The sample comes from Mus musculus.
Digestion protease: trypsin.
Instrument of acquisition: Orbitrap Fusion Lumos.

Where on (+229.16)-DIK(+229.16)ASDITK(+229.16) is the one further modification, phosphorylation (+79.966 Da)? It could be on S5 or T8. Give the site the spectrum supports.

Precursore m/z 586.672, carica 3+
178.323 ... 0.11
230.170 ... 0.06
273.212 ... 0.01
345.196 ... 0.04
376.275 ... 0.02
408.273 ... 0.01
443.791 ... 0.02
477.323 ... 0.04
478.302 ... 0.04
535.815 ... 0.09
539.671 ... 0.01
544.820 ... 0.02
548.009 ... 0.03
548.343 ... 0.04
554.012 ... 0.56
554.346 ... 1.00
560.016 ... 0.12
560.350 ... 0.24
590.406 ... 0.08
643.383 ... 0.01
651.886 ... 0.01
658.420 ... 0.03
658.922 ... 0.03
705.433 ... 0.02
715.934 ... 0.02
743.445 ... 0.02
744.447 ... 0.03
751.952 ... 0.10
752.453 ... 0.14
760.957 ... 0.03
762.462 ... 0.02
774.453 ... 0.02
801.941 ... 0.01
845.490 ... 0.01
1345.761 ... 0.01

The site is S5: (+229.16)-DIK(+229.16)AS(+79.97)DITK(+229.16). Ion evidence (y2 at 477.323, y3 at 590.406 and y4 at 705.433) fits S5, not T8.

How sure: near certain
Annotation:
376.275	y1
477.323	y2
590.406	y3
705.433	y4
345.196	b1
408.273	b3^2+
443.791	b4^2+
774.453	y5-H3PO4
845.490	y6-H3PO4
658.420	y8-H3PO4^2+
478.302	b5-H3PO4^2+
535.815	b6-H3PO4^2+
554.012	precursor-H3PO4^3+
230.170	intact tag
554.346	precursor-H3PO4^3+ isotope
658.922	y8-H3PO4^2+ isotope